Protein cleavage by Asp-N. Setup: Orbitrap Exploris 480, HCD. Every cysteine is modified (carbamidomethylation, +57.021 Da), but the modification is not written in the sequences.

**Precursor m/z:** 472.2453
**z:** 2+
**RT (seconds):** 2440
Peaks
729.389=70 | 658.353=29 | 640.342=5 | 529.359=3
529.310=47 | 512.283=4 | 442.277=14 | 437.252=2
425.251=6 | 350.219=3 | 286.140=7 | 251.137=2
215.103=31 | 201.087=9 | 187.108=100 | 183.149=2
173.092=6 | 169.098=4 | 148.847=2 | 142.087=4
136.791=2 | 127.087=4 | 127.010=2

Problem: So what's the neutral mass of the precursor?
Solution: 942.476 Da; that is (m/z − 1.00728) times 2.

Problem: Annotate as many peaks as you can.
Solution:
ion	m/z
y(4)	442.277
y(5) +S	529.310
y(6) +E	658.353
y(7) +A	729.389
b(2) +DV	215.103
b(3) +A	286.140
y(4)-NH3	425.251
y(5)-NH3	512.283
y(6)-H2O	640.342
a(2)	187.108
internal AE-CO	173.092
internal AE	201.087

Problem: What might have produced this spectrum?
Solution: {"DVAESPLRG": "almost certain"}

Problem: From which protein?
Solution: Uncharacterized protein LOC113496765 (LOC113496765, A0A7E5VU75), residues 843 to 851; it is shared, with other genes numbering 1.

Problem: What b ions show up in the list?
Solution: b2 and b3.